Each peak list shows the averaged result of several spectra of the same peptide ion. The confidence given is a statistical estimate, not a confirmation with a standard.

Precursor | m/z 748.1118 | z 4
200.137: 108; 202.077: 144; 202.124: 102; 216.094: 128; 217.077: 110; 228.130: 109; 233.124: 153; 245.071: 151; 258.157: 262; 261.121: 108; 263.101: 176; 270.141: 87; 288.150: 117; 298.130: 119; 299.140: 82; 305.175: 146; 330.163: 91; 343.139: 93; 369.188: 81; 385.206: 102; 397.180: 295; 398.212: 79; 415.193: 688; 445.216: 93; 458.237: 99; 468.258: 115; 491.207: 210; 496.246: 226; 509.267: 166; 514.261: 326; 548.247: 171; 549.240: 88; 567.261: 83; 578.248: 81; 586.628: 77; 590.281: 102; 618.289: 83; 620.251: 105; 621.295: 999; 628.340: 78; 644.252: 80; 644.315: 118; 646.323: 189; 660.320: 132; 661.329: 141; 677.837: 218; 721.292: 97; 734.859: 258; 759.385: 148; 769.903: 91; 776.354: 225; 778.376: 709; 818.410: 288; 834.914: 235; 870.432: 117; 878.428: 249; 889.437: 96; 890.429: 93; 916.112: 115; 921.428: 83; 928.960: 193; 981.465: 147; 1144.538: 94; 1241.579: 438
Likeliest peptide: EVWVFDIDETSLSNLPYYATHGFGTK, probability 99%
Mods: none | Calculated mass: 2988.4182 Da | Share of listed intensity explained: 71% | Bond coverage: 18 of 25 | Order not shown by the fragments: E1-W3, D8-E9, A19-T20, G22-F23, G24-K26
Marked peaks:
ion	m/z
y3 +GTK	305.175
y5 +GF	509.267
y6 +H	646.323
y8 +AT	818.410
y9 +Y	981.465
y10 +Y	1144.538
y11 +P	1241.579
y11^2	621.295
y12^2 +L	677.837
y13^2 +N	734.859
y14^2 +S	778.376
y15^2 +L	834.914
y16^2 +S	878.428
y17^2 +T	928.960
b3 +EVW	415.193
b4 +V	514.261
b5 +F	661.329
b6 +D	776.354
b7 +I	889.437
y3-NH3	288.150
b3-H2O	397.180
b4-H2O	496.246
internal-NL-CO	200.137
internal-SN	202.077
internal-DE-CO	217.077
internal-NL	228.130
internal-PY-CO	233.124
internal-DE	245.071
internal-PY	261.121
internal-FD	263.101
internal-FDID	491.207
internal-WVFD	548.247
b7 13C	890.429

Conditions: Species: Zea mays. For these spectra the fragmentation method was CID.